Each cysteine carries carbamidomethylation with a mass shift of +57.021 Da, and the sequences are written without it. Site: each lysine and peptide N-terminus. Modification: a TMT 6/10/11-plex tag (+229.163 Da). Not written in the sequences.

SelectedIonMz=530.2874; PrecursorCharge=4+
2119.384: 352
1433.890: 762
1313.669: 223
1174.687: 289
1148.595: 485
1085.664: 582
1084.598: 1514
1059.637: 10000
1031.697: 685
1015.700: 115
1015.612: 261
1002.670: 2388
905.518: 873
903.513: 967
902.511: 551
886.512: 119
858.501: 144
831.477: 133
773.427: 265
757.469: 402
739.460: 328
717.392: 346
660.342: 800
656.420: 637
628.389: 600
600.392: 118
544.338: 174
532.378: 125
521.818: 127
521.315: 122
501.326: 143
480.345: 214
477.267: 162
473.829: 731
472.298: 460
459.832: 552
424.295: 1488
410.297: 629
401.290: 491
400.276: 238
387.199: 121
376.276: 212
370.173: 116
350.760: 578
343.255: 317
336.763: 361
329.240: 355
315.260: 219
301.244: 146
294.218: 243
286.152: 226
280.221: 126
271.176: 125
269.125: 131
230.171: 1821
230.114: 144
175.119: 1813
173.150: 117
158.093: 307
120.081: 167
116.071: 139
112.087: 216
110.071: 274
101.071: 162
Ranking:
  VAEVLNDPENM(+15.99)EKR (prob. 90%)
Chemical formula: C84[13C]8H154N22[15N]2O30S | Bond coverage: 6 of 13 | Protein match: Kinesin light chain 1 (KLC1, Q07866) | Residues: 506-519 | Protein's organism: Homo sapiens | Neutral mass: 2117.120 Da
Peak annotations: 175.119 -> y(1) | 532.378 -> y(2) | 1148.595 -> y(7) | 329.240 -> b(1) | 400.276 -> b(2) | 628.389 -> b(4) | 158.093 -> y(1)-NH3 | 858.501 -> y(5)-CH4SO | 1084.598 -> y(7)-CH4SO | 1313.669 -> y(9)-CH4SO | 301.244 -> a(1) | 501.326 -> a(3) | 600.392 -> a(4) | 112.087 -> imm(R-NH3) | 230.171 -> whole tag

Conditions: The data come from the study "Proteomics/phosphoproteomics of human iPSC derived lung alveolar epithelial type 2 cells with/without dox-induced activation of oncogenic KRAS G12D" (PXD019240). Origin (species): Homo sapiens. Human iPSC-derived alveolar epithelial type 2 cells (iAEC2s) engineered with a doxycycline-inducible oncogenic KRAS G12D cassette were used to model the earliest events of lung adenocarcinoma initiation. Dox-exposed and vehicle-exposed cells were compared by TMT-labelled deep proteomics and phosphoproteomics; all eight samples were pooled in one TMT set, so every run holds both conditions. Recorded for this sample: strain: iPSC line with NKX2-1 GFP and SFTPC tdTomato reporters; material: iPSC-derived alveolar epithelial type 2 cells; genotype: doxycycline-inducible KRAS G12D in AAVS1; extract: whole proteome; tmt mix: doxycycline vs vehicle. Digestion of the proteins employed trypsin. Source instrument: Q Exactive HF-X. Note that fragments of known charge are reported as if singly charged.